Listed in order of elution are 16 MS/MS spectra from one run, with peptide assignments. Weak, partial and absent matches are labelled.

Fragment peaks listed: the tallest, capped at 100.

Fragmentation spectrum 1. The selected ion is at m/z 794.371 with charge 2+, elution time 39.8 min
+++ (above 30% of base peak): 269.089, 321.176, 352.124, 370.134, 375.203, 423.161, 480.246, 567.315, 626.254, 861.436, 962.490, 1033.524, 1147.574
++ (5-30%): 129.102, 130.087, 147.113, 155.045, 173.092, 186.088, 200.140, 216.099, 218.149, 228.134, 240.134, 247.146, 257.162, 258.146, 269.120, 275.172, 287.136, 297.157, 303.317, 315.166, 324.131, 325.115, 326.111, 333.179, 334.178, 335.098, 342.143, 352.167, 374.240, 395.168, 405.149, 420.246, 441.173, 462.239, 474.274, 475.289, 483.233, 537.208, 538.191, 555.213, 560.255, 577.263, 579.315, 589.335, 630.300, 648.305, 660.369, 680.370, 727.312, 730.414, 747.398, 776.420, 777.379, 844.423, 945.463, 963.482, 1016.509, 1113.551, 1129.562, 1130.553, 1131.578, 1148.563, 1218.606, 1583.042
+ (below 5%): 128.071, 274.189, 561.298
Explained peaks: 352.124: b4-H2O | 370.134: b4 | 962.490: y9 | 423.161: b5-H2O | 1147.574: y11 | 626.254: b7 | 1033.524: y10 | 861.436: y8 | 269.089: b3 | 228.134: internal VQ | 315.166: internal NTV | 747.398: y7 | 297.157: internal NTV-H2O | 216.099: internal NT | 275.172: y2 | 475.289: y4 | 147.113: y1 | 258.146: y2-NH3 | 1130.553: y11-NH3 | 589.335: y5 | 660.369: y6 | 155.045: b2 | 1218.606: y12 | 538.191: b6-NH3 | 257.162: y2-H2O | 441.173: b5 | 287.136: internal NTA | 374.240: y3 | 129.102: y1-H2O | 945.463: y9-NH3 | 186.088: internal AN | 555.213: b6 | 1016.509: y10-NH3 | 537.208: b6-H2O | 342.143: a4 | 173.092: internal TA | 844.423: y8-NH3 | 200.140: internal VQ-CO | 130.087: y1-NH3 | 1129.562: y11-H2O
First choice: GN(-17.03)NTANATNSANTVQK (55%); or GNN(-17.03)TANATNSANTVQK (20%); or something unlisted (25%)

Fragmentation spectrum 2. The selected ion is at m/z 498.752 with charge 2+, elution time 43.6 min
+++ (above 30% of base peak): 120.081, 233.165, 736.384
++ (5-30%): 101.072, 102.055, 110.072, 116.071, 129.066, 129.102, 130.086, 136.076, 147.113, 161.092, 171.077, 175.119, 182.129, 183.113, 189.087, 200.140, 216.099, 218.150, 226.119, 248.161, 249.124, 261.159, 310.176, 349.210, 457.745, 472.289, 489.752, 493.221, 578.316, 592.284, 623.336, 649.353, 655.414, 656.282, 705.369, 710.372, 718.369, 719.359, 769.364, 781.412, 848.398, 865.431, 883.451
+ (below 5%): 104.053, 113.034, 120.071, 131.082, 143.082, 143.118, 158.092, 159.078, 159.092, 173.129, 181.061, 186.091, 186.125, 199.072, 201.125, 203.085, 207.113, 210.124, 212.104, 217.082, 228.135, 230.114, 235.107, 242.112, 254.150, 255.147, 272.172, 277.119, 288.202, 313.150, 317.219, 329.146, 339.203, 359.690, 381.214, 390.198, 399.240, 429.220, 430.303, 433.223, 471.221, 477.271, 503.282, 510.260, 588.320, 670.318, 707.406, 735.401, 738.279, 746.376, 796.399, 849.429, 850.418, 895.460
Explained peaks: 129.102: y1-H2O | 147.113: y1 | 136.076: imm(Y) | 781.412: y7 | 130.086: y1-NH3 | 216.099: b2 | 623.336: y5 | 710.372: y6 | 102.055: imm(E) | 489.752: p-H2O++ | 310.176: y2 | 199.072: b2-NH3 | 381.214: y3 | 895.460: y8 | 510.260: y4
First choice: TNASLEAYK (90%)
Modified residues: none; Molecular formula: C43H69N11O16; Explained intensity: 17%; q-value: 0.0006; Order taken from the database: none

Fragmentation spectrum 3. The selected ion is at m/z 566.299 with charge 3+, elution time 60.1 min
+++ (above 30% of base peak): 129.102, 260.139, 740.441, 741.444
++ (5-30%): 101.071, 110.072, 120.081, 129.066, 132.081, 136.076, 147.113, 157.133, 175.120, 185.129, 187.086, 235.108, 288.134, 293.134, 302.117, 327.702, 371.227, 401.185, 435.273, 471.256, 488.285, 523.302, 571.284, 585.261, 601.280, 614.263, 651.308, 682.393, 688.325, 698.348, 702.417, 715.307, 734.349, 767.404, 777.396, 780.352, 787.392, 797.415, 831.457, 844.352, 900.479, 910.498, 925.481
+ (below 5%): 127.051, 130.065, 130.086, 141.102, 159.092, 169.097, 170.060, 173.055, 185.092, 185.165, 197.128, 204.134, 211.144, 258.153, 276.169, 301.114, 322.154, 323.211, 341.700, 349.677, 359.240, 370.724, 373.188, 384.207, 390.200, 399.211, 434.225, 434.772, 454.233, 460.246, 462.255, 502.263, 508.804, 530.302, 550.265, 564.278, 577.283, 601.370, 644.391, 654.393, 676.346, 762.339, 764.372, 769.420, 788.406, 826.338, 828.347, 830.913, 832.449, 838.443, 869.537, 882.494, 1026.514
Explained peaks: 129.102: y1-H2O | 797.415: b7 | 688.325: y6 | 698.348: b6 | 787.392: y7 | 187.086: y3-NH3++ | 910.498: b8 | 147.113: y1 | 585.261: b5 | 293.134: b5++ | 900.479: y8 | 769.420: a7 | 185.092: b2 | 349.677: b6++ | 130.086: y1-NH3 | 390.200: y3 | 399.211: b7++
First choice: PSREDLVIVSPNNEK (90%)
Modified residues: none; Molecular formula: C72H121N21O26; Explained intensity: 24%; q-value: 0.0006; Order taken from the database: P1-S2, R3-D5, S10-N12, N13-E14

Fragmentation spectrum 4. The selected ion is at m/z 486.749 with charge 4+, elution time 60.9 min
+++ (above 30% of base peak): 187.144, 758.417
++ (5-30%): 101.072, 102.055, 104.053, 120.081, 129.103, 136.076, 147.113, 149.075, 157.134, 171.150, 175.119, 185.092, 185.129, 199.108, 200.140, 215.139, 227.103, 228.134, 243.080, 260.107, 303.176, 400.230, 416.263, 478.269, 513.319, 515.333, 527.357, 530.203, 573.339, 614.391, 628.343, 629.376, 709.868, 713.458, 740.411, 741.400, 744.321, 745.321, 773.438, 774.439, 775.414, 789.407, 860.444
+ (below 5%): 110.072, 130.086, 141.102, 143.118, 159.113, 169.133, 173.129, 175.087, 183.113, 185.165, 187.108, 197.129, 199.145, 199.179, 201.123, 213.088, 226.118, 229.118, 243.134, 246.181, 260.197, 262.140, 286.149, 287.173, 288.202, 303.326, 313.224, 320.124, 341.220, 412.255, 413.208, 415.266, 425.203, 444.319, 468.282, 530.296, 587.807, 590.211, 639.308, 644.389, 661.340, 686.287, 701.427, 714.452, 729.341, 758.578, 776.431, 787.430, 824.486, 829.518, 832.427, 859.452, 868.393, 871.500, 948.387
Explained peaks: 157.134: a2 | 709.868: y12++ | 120.081: imm(F) | 573.339: y5 | 175.119: y1 | 185.129: b2 | 102.055: imm(E) | 415.266: y7++ | 701.427: y6 | 661.340: y11++ | 288.202: y2 | 287.173: y5++ | 530.296: y9++ | 829.518: y7 | 587.807: y10++
First choice: AIDPEPFDDDKKPSTLR (98%)
Modified residues: none; Molecular formula: C85H134N22O30; Explained intensity: 17%; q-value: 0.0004; Order taken from the database: A1-I2, D3-E5, P13-T15

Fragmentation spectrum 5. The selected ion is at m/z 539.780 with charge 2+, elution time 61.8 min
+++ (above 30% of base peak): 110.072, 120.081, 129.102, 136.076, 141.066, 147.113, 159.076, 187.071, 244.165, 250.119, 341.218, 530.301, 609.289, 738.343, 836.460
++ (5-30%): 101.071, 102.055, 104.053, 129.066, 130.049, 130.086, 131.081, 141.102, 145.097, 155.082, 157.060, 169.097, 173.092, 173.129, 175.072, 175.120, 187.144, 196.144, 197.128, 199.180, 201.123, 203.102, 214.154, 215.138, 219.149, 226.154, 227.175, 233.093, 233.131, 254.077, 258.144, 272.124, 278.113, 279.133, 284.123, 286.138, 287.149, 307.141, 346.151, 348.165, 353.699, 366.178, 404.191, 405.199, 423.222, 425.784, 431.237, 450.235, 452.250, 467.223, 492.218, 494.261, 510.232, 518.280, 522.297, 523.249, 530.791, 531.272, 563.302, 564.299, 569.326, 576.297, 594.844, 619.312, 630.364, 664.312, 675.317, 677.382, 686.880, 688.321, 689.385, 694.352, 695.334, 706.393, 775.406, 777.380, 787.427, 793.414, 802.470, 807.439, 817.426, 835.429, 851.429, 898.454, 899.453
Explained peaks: 341.218: y3 | 147.113: y1 | 244.165: y2 | 110.072: imm(H) | 609.289: b5 | 738.343: b6 | 129.102: y1-H2O | 706.393: y6 | 102.055: imm(E) | 130.086: y1-NH3 | 353.699: y6++ | 510.232: b4 | 226.154: y2-H2O | 807.439: y7 | 272.124: b2 | 467.223: internal THVE | 569.326: y5 | 452.250: y4-H2O | 366.178: internal HVE | 423.222: internal VEPP | 531.272: p-NH3++ | 348.165: internal HVE-H2O | 492.218: b4-H2O
First choice: (+43.01)-DLTHVEPPK (80%); or something unlisted (20%)

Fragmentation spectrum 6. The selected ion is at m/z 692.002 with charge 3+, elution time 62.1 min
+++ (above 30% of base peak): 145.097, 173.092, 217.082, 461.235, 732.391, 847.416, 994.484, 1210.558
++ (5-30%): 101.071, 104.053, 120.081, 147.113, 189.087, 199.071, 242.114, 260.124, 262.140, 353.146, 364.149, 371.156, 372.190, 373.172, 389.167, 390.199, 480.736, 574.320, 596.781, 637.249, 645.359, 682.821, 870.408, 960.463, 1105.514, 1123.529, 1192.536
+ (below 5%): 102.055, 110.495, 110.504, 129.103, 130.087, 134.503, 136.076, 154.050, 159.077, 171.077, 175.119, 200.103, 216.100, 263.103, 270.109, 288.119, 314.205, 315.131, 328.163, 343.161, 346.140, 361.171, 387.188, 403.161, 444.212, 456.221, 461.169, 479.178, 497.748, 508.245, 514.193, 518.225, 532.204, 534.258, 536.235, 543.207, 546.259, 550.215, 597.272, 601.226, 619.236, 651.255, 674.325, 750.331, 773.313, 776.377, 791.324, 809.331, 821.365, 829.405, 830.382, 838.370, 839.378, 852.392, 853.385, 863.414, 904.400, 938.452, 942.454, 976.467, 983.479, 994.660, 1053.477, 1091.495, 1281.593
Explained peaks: 960.463: y9 | 480.736: y9++ | 101.071: imm(Q) | 147.113: y1 | 104.053: imm(M) | 870.408: b9 | 200.103: b2 | 129.103: y1-H2O | 1091.495: y10 | 1281.593: b13-NH3 | 852.392: b9-H2O | 863.414: y8 | 328.163: b3 | 130.087: y1-NH3 | 853.385: b9-NH3 | 776.377: y7 | 456.221: b4 | 102.055: imm(E) | 942.454: y9-H2O | 546.259: y10++
First choice: AQQQAQASGIMPSNEDVATK (90%)
Modified residues: none; Molecular formula: C84H140N26O33S; Explained intensity: 9%; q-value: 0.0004; Order taken from the database: A1-Q2, A5-G9, N14-T19

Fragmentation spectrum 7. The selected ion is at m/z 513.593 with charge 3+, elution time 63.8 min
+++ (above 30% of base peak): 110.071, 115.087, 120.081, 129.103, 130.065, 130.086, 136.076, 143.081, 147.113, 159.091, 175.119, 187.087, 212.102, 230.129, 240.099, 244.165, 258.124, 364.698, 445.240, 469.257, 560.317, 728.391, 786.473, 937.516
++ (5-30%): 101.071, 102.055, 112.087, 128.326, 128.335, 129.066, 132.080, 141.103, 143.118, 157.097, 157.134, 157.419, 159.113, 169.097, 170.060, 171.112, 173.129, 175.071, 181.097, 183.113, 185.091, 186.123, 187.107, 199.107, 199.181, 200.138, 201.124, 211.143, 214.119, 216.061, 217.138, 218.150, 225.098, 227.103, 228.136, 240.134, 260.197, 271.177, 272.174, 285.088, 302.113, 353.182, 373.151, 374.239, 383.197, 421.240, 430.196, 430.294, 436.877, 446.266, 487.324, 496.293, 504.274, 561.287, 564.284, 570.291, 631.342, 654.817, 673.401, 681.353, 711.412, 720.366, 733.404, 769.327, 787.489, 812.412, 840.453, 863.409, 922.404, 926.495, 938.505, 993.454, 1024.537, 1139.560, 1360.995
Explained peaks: 159.091: imm(W) | 115.087: a2 | 143.081: b2 | 469.257: y9++ | 129.103: y1-H2O | 147.113: y1 | 110.071: imm(H) | 130.086: y1-NH3 | 937.516: y9 | 244.165: y5++ | 214.119: b3 | 218.150: y2 | 201.124: y2-NH3 | 1139.560: y11 | 186.123: a3 | 1024.537: y10 | 374.239: y4 | 102.055: imm(E) | 711.412: y7 | 159.113: y3++ | 561.287: y11-H2O++ | 487.324: y5 | 570.291: y11++ | 654.817: y12-NH3++ | 373.151: internal AWD | 840.453: y8 | 228.136: internal GVA | 200.138: y2-H2O
First choice: AAAWDSPESHIGVAK (99%)
Modified residues: none; Molecular formula: C68H103N19O22; Explained intensity: 41%; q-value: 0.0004; Order taken from the database: S9-H10

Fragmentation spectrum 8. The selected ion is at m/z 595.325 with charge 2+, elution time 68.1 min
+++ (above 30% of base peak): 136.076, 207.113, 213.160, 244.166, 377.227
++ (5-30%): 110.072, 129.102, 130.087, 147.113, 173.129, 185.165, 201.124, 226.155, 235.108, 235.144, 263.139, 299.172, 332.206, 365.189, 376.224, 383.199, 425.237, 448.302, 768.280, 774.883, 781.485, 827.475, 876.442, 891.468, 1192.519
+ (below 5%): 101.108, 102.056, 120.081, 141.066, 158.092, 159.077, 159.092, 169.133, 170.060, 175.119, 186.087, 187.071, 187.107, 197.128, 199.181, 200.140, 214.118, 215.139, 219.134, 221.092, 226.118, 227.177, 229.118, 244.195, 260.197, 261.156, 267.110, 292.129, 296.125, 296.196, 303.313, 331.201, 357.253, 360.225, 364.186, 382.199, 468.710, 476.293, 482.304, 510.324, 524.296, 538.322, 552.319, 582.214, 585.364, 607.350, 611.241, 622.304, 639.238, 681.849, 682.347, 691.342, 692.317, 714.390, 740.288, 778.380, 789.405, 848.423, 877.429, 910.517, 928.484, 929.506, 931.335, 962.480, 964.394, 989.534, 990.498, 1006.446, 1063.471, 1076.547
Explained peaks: 129.102: y1-H2O | 147.113: y1 | 201.124: b2 | 173.129: a2 | 876.442: y8 | 130.087: y1-NH3 | 929.506: b9 | 261.156: y2 | 789.405: y7 | 296.196: b3-H2O | 1076.547: y10 | 989.534: y9 | 360.225: y3 | 101.108: imm(K)
First choice: LSISSDNLVNK (85%); or something unlisted (15%)
Modified residues: none; Molecular formula: C50H88N14O19; Explained intensity: 13%; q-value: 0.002; Order taken from the database: S5-L8

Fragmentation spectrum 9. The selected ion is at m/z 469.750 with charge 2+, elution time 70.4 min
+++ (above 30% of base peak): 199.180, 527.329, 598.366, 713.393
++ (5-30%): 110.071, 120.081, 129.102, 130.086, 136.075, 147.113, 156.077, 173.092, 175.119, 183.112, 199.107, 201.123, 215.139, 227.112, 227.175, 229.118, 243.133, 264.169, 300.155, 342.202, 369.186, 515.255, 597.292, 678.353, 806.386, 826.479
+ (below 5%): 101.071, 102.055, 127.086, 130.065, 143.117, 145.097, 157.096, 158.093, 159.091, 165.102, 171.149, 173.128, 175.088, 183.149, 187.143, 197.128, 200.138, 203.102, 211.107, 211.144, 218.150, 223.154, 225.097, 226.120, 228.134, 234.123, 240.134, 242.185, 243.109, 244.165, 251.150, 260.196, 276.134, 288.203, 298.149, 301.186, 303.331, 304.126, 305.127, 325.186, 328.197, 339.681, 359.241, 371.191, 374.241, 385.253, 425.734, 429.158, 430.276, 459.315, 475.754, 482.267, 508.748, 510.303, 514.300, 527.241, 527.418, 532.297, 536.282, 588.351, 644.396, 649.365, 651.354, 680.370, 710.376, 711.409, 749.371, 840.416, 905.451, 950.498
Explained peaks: 342.202: b3 | 201.123: a2 | 156.077: y1 | 110.071: imm(H) | 229.118: b2 | 369.186: y4 | 227.112: y2 | 597.292: y6 | 482.267: y5 | 710.376: y7 | 211.107: b2-H2O | 102.055: a1 | 298.149: y3
First choice: EVLDIAAAH (90%)
Modified residues: none; Molecular formula: C41H67N11O14; Explained intensity: 15%; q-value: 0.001; Order taken from the database: E1-V2

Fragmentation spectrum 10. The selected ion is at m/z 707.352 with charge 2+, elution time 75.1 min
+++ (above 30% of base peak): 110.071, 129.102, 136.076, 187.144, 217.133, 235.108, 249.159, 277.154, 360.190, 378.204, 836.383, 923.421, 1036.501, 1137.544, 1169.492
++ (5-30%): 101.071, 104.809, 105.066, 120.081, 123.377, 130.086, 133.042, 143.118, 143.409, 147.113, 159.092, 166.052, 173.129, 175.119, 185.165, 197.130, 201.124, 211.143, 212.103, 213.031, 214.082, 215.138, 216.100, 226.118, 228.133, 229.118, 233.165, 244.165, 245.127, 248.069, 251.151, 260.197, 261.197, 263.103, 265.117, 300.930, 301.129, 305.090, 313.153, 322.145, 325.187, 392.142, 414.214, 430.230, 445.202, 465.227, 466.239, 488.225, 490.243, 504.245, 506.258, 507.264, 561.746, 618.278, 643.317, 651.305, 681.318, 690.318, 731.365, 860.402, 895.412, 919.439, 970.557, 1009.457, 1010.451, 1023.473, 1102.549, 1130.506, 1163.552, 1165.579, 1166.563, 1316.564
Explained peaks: 136.076: imm(Y) | 923.421: y9 | 249.159: a2 | 277.154: b2 | 1137.544: y11 | 378.204: b3 | 360.190: b3-H2O | 836.383: y8 | 129.102: y1-H2O | 1036.501: b9 | 147.113: y1 | 651.305: y6 | 465.227: y5 | 130.086: y1-NH3 | 101.071: imm(Q) | 159.092: imm(W)
First choice: LYTISGQWSGSSK (99%)
Modified residues: none; Molecular formula: C63H96N16O21; Explained intensity: 36%; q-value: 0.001; Order taken from the database: L1-Y2, G6-Q7, G10-S12

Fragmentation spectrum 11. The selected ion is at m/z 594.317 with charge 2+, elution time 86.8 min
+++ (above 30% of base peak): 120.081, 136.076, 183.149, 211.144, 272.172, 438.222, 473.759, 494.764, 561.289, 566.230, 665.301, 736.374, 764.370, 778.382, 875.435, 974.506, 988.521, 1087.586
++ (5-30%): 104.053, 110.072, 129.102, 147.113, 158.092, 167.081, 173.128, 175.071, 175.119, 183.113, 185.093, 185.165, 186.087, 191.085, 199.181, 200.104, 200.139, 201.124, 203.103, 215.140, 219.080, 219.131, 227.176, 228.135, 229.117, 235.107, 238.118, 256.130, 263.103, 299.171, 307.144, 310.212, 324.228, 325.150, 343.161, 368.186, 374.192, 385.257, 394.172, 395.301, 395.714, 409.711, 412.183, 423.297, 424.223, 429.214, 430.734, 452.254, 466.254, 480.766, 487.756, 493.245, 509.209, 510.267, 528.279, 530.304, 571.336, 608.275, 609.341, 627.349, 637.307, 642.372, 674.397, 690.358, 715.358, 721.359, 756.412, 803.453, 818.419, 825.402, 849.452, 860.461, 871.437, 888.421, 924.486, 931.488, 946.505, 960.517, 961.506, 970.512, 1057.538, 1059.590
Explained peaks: 988.521: y11 | 561.289: y6 | 325.150: b4-NH3 | 970.512: y11-H2O | 201.124: y2-H2O | 219.131: y2 | 609.341: b7-H2O | 627.349: b7 | 510.267: b6-H2O | 528.279: b6 | 412.183: b5-NH3 | 429.214: b5 | 200.104: b2
First choice: QAAASVVPSASSL (50%); or something unlisted (50%)

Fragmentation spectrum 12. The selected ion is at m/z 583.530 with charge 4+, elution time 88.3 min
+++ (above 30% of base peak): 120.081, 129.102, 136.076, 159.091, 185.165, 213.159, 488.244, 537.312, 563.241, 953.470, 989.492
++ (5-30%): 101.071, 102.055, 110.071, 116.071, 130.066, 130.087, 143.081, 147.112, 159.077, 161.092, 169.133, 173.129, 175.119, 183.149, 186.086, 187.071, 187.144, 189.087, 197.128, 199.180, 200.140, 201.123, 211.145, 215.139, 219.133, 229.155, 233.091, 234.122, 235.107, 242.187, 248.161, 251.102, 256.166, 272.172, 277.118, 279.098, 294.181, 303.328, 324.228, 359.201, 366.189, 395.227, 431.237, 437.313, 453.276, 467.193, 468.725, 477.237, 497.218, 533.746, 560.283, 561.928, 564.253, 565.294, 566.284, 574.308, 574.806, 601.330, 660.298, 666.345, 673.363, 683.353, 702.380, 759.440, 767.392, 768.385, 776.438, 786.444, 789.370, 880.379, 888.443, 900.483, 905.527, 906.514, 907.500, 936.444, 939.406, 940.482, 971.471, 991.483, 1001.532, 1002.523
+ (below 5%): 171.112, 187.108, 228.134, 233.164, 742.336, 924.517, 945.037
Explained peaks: 120.081: imm(F) | 129.102: y1-H2O | 673.363: y5 | 110.071: imm(H) | 161.092: a2 | 189.087: b2 | 560.283: y4 | 147.112: y1 | 431.237: y3 | 294.181: y2 | 786.444: y6 | 102.055: imm(E) | 1001.532: y8 | 101.071: imm(Q) | 130.087: y1-NH3 | 900.483: y7
First choice: TSGNTHLGGQDFDTNLLEHFK (90%)
Modified residues: none; Molecular formula: C101H151N29O35; Explained intensity: 21%; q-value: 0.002; Order taken from the database: T1-S2, G3-D13

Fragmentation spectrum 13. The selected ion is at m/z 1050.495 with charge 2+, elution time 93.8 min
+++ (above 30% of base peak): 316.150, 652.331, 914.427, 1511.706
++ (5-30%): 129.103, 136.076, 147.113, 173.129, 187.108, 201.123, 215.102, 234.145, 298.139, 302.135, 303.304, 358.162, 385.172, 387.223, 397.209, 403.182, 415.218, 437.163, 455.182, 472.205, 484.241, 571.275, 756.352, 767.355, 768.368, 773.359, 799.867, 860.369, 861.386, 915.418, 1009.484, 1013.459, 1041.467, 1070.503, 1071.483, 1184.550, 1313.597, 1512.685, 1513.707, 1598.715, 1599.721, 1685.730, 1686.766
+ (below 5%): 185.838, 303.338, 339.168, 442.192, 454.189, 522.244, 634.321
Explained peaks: 652.331: y6 | 316.150: b3 | 1511.706: y14 | 914.427: y8 | 173.129: a2 | 201.123: b2 | 415.218: b4 | 484.241: y4 | 756.352: y14++ | 1184.550: y11 | 767.355: y7 | 387.223: a4 | 187.108: internal VS | 1070.503: y10 | 1686.766: b17-NH3 | 1599.721: b16-NH3 | 234.145: y2 | 397.209: y3 | 136.076: imm(Y) | 147.113: y1 | 1598.715: y15 | 1313.597: y12 | 571.275: b6-H2O | 215.102: internal VD | 129.103: y1-H2O | 298.139: b3-H2O | 302.135: internal DVS | 799.867: y15++ | 1041.467: p-H2O++ | 634.321: y6-H2O | 442.192: internal PTEN
First choice: TVDVSSPTENGVFDPASYSK (99%)
Modified residues: none; Molecular formula: C91H138N22O35; Explained intensity: 75%; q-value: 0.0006; Order taken from the database: T1-V2, P7-T8, G11-V12, P15-A16

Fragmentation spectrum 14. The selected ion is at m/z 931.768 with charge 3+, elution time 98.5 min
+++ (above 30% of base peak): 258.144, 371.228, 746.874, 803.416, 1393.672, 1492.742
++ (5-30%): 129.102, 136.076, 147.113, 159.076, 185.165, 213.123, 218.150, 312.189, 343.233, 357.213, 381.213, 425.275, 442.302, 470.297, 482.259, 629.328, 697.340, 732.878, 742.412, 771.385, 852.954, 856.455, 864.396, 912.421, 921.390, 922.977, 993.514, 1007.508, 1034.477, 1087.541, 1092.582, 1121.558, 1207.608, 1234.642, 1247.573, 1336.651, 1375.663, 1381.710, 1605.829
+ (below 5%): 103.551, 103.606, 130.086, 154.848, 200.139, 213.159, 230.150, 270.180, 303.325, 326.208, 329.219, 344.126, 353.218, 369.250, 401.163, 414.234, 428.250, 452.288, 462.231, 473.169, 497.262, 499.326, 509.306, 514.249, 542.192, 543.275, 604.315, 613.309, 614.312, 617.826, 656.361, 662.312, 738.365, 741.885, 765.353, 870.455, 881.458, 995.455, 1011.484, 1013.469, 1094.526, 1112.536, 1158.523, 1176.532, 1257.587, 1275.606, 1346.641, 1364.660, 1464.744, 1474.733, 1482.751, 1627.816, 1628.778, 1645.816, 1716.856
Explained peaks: 921.390: y9 | 381.213: b4-H2O | 147.113: y1 | 1087.541: b10 | 136.076: imm(Y) | 1034.477: y10 | 129.102: y1-H2O | 270.180: a3 | 130.086: y1-NH3 | 462.231: y4 | 614.312: b6 | 662.312: y6
First choice: LPSTSQPNVYPMDESLIGSDAESNNK (65%); or something unlisted (35%)

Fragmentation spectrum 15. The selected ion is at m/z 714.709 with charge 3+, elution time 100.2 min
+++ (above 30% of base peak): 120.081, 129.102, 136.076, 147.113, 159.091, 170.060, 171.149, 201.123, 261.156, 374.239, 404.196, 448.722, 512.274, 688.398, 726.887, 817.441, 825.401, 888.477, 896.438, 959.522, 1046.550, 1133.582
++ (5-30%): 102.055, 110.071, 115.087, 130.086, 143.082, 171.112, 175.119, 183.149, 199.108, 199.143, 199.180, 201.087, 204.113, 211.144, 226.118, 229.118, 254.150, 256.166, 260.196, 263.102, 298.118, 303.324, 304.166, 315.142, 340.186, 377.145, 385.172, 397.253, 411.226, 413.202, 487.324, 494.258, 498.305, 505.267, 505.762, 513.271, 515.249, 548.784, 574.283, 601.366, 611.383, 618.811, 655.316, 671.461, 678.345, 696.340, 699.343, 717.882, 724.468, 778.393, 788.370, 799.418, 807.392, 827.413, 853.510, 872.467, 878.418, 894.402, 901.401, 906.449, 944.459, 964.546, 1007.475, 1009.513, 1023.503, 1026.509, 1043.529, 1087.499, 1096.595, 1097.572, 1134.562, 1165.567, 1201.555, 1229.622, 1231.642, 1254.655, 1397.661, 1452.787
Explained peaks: 896.438: b9 | 888.477: y8 | 825.401: b8 | 817.441: y7 | 261.156: y2 | 512.274: b5 | 147.113: y1 | 129.102: y1-H2O | 1133.582: y11 | 959.522: y9 | 374.239: y3 | 688.398: y6 | 1046.550: y10 | 411.226: b4 | 878.418: b9-H2O | 340.186: b3 | 183.149: a2 | 494.258: b5-H2O | 211.144: b2 | 807.392: b8-H2O | 102.055: imm(E) | 1229.622: y12-NH3 | 130.086: y1-NH3 | 487.324: y4 | 601.366: y5 | 385.172: internal PSEA | 1165.567: b12-H2O | 1009.513: b10 | 678.345: b7-H2O
First choice: PLEATPSEALSSAAESNILNK (90%)
Modified residues: none; Molecular formula: C91H152N24O35; Explained intensity: 42%; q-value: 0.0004; Order taken from the database: P1-L2, P6-E8

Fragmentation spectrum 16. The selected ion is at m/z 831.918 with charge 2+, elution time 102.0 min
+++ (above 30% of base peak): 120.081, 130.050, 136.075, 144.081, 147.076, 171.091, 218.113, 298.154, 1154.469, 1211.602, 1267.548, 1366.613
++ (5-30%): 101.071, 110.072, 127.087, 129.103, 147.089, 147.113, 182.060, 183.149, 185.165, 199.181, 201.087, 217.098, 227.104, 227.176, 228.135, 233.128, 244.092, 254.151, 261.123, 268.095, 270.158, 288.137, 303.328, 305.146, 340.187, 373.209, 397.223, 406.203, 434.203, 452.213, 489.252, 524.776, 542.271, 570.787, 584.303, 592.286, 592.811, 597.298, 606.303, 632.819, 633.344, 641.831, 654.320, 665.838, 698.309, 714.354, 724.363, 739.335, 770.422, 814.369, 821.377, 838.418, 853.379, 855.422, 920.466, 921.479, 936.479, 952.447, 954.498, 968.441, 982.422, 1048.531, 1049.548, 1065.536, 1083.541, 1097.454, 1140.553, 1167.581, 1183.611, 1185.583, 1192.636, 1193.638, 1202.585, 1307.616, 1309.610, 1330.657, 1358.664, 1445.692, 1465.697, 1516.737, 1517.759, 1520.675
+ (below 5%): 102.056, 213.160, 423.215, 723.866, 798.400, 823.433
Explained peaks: 147.076: y1 | 120.081: imm(F) | 218.113: y2 | 136.075: imm(Y) | 130.050: y1-NH3 | 1211.602: b12 | 1358.664: b13 | 1083.541: b10 | 606.303: b12++ | 1065.536: b10-H2O | 570.787: b11++ | 305.146: y3 | 954.498: b9 | 201.087: y2-NH3 | 261.123: b2 | 1183.611: a12 | 936.479: b9-H2O | 1445.692: b14 | 452.213: y4 | 714.354: b14-H2O++ | 1516.737: b15 | 434.203: y4-H2O | 1140.553: b11 | 855.422: b8 | 1202.585: y12 | 542.271: b10++ | 101.071: imm(Q) | 233.128: a2 | 597.298: b12-H2O++ | 110.072: imm(H) | 798.400: b7 | 102.056: imm(E)
First choice: YPSLSIHGVEGAFSAQ (90%)
Modified residues: none; Molecular formula: C75H111N19O24; Explained intensity: 37%; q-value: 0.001; Order taken from the database: Y1-P2, S3-L4, S5-H7

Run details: Enzyme: trypsin. Fragmentation was done with HCD.